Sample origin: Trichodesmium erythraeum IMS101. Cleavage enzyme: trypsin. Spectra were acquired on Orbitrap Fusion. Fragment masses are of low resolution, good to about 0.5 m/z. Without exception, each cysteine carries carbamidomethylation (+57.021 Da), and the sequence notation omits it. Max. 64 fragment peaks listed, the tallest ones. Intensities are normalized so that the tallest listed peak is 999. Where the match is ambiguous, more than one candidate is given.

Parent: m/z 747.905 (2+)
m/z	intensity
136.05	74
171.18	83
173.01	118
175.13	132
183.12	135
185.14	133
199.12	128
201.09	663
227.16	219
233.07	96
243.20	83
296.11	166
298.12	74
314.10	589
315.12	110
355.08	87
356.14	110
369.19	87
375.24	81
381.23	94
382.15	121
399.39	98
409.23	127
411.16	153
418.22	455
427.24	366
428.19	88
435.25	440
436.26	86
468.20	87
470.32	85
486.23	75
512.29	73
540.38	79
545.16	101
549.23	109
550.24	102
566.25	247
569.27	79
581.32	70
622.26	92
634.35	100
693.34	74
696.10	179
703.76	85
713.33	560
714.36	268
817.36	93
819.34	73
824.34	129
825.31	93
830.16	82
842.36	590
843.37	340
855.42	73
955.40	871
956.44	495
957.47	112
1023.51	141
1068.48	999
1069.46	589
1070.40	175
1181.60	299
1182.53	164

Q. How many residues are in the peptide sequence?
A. 12 residues long.

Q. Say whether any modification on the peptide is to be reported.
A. No, there is none to report.

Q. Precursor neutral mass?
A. In daltons, 1493.795, from (m/z − 1.00728) × 2.

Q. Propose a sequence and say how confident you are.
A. EALIILEFMPYR
Confidence in the match: secure
Could also be: none

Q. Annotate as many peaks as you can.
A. imm(Y) = 136.05, a2 = 173.01, y1 = 175.13, b2-H2O = 183.12, b2 = 201.09, b3-H2O = 296.11, b3 = 314.10, b4-H2O = 409.23, y3-NH3 = 418.22, b4 = 427.24, b4+i = 428.19, y3 = 435.25, y3+i = 436.26, a5 = 512.29, b5 = 540.38, y4-NH3 = 549.23, y4 = 566.25, y5 = 713.33, y5+i = 714.36, y6-H2O = 824.34, y6 = 842.36, y6+i = 843.37, y7 = 955.40, y7+i = 956.44, y8 = 1068.48, y8+i = 1069.46, y9 = 1181.60, y9+i = 1182.53

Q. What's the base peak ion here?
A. Peak at m/z 1068.48, assigned y8: the last 8 residues (ILEFMPYR), charge 1+.

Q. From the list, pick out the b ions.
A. b2, b3, b4 and b5.

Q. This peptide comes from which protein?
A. Large ribosomal subunit protein uL22 (rplV, Q110B2), residues 37 to 48.